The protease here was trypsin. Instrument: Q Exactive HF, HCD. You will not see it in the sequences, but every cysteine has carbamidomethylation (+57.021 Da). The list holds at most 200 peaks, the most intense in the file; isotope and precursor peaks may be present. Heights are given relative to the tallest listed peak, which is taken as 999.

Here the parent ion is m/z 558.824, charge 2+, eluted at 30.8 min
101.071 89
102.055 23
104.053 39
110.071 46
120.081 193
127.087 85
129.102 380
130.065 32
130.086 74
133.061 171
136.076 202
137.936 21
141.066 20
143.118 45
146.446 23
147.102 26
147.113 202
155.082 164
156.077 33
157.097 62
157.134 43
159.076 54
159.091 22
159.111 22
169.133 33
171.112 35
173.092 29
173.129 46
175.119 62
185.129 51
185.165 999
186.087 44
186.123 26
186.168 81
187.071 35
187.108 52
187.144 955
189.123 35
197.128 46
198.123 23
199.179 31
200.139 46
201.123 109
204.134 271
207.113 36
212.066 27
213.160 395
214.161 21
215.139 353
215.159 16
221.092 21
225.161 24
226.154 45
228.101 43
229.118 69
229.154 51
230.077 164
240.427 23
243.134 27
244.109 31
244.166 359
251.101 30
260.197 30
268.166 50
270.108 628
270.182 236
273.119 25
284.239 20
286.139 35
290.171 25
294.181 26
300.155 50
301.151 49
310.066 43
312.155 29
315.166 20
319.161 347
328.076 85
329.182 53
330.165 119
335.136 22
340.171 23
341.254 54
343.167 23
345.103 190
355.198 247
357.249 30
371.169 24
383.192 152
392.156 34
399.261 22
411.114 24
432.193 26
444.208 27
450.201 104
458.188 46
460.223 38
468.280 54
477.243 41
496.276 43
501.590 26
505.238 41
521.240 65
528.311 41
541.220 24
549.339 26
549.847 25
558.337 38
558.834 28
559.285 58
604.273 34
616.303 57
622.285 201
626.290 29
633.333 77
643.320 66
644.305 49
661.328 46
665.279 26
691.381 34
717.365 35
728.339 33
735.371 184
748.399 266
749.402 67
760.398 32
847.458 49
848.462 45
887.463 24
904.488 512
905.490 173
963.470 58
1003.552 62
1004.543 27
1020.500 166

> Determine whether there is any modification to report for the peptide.
No reportable modification.

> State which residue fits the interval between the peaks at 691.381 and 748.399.
The interval measures 57.018 and matches glycine (G), residue mass 57.021.

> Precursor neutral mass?
1115.633 Da, where the mass equals 2 times (m/z − 1.00728).

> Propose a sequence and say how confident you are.
IVGVGYNGLPK
Confidence: 99%
Other possibilities: none

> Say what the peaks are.
129.102 [y1-H2O], 130.086 [y1-NH3], 136.076 [imm(Y)], 147.113 [y1], 185.165 [a2], 186.168 [a2 13C], 213.160 [b2], 214.161 [b2 13C], 226.154 [y2-H2O], 244.166 [y2], 268.166 [internal GLP], 270.182 [b3], 335.136 [internal GYN], 357.249 [y3], 392.156 [internal GYNG], 528.311 [y5], 691.381 [y6], 748.399 [y7], 749.402 [y7 13C], 760.398 [b8], 887.463 [y9-NH3], 904.488 [y9], 905.490 [y9 13C], 1003.552 [y10]